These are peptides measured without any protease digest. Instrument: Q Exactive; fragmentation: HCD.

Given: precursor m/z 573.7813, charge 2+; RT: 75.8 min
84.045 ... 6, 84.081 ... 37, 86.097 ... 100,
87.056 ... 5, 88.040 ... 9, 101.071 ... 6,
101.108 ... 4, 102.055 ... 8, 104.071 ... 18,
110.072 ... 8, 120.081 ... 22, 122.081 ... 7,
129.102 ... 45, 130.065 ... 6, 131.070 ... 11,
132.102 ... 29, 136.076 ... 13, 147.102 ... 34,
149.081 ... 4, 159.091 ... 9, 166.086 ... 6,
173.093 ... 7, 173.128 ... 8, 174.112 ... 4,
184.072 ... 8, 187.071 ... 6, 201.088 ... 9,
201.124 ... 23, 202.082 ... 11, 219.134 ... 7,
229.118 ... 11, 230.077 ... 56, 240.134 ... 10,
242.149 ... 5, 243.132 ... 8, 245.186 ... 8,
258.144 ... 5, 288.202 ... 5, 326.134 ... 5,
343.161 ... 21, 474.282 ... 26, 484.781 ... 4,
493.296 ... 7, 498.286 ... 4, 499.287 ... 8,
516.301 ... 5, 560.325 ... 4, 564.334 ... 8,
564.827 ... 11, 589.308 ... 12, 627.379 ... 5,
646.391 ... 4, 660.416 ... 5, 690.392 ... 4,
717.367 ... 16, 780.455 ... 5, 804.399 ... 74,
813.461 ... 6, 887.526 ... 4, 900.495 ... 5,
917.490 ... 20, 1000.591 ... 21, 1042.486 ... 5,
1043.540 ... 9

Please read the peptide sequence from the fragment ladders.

From precursor m/z 573.7813 and charge 2+, the neutral mass comes to 1145.548 Da.

Reading the y ions from the C-terminus, with water plus a proton (19.018) as the start:
y1 132.102: +113.084 = L/I
y2 288.202: +156.100 = R
y3 474.282: +186.080 = W
y4 589.308: +115.026 = D
y5 717.367: +128.059 = Q
y6 804.399: +87.032 = S
y7 917.490: +113.091 = L/I
Subtracting the last y ion from MH+: 229.07 = a gap that could be D + N

b series (read from the N-terminus; start 1.007, a proton):
b2 230.077: +229.070 = a gap that could be D + N
b3 343.161: +113.084 = L/I

Combined: {229.070}LSQDWRL. These steps give only the mass of each gap. L stands for leucine or isoleucine, which have the same mass.

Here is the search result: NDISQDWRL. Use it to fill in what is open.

ND weighs 229.070, for the gap of 229.070.
Its calculated mass is 1145.547 Da, and the precursor gives 1145.548.

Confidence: very high
Fragment annotation: 84.045 [Imm-Q-NH3], 86.097 [Imm-L/I], 87.056 [a1], 88.040 [Imm-D], 101.071 [Imm-Q], 132.102 [y1], 159.091 [Imm-W], 173.128 [internal-IS-CO], 201.124 [internal-IS], 202.082 [a2], 229.118 [internal-DI], 230.077 [b2], 288.202 [y2], 326.134 [b3-NH3], 343.161 [b3], 474.282 [y3], 589.308 [y4], 717.367 [y5], 804.399 [y6], 917.490 [y7]
Further peaks fit a co-eluting peptide: KEQIKWSLL [z=2] - 245.186 [y2], 258.144 [b2], 499.287 [b4], 627.379 [b5], 646.391 [y5], 813.461 [b6], 900.495 [b7]